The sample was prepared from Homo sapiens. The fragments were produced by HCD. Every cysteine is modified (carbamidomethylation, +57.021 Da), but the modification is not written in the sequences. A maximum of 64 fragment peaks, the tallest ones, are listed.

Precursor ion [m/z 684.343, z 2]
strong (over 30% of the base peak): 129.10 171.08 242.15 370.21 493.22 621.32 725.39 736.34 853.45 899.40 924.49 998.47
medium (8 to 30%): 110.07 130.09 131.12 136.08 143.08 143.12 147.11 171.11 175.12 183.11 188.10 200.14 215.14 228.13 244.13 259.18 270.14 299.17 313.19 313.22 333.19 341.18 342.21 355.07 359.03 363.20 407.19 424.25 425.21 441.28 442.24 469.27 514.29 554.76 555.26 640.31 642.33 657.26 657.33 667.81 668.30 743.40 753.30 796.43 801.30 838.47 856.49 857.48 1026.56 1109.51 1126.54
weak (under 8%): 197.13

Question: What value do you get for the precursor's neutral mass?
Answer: Take the m/z, subtract 1.00728, multiply what remains by 2, and you get 1366.671 Da.

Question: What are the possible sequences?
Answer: AGLQVYN[+0.9840]KCWK (prob. 99%)

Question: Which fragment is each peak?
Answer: 129.10 y1-H2O, 130.09 y1-NH3, 136.08 immonium Y, 147.11 y1, 242.15 b3, 299.17 int(GLQ), 333.19 y2, 342.21 a4, 370.21 b4, 407.19 int(YN[+0.9840]K), 441.28 a5, 469.27 b5, 493.22 y3, 555.26 y8-NH3^2, 621.32 y4, 640.31 y10-NH3^2, 736.34 y5, 899.40 y6, 998.47 y7, 1109.51 y8-NH3, 1126.54 y8

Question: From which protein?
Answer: CD59 glycoprotein (CD59, P13987), residues 56 to 66.